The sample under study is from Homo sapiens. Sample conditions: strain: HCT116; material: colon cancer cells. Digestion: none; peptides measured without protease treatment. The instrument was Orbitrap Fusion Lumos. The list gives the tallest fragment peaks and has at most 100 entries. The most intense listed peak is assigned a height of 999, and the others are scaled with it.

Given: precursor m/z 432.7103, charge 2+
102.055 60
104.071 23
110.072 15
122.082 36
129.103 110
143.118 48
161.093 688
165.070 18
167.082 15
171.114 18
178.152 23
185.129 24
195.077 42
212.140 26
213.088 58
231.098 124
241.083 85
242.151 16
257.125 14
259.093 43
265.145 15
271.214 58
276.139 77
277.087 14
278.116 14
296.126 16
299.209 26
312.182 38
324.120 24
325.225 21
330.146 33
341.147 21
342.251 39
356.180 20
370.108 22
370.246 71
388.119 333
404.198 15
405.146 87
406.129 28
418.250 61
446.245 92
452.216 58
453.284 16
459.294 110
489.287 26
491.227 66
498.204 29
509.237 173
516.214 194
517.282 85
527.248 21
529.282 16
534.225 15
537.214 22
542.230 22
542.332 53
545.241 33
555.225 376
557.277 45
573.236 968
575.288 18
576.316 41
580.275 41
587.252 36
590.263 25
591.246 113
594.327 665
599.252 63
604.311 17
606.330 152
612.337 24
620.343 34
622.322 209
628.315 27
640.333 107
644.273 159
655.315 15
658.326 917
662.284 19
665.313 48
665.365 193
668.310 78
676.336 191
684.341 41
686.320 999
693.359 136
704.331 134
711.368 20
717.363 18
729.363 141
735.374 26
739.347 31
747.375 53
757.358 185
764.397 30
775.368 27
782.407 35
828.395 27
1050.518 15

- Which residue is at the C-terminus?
  Alanine (A).

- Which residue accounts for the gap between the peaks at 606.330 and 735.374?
  The distance between the peaks is 129.044, which fits the residue mass of glutamate (E), 129.043.

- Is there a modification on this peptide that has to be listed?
  Yes, the peptide carries oxidation on M3.

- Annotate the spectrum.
  161.093: y2
459.294: y5
606.330: y6
735.374: y7
259.093: b2
406.129: b3
534.225: b4
591.246: b5
296.126: b5++
704.331: b6
775.368: b7
542.332: y6-CH4SO
717.363: y7-H2O
241.083: b2-H2O
388.119: b3-H2O
516.214: b4-H2O
527.248: b5-CH4SO
573.236: b5-H2O
640.333: b6-CH4SO
686.320: b6-H2O
711.368: b7-CH4SO
757.358: b7-H2O
102.055: a1
231.098: a2
676.336: a6
747.375: a7
143.118: internal-GI-CO
171.114: internal-GI
185.129: internal-IA
242.151: internal-GIA
276.139: internal-M(+15.99)K
277.087: internal-EM(+15.99)
299.209: internal-KGI
370.246: internal-KGIA
446.245: internal-M(+15.99)KGI

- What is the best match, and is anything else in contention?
  EEM(+15.99)KGIAA
How sure: 0.99

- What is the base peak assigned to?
  The ion at m/z 686.320 is b6-H2O, corresponding to the first 6 residues (EEMKGI), charge 1+ after loss of water.

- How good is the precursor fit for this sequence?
  +0.2 ppm, based on a calculated m/z of 432.7102.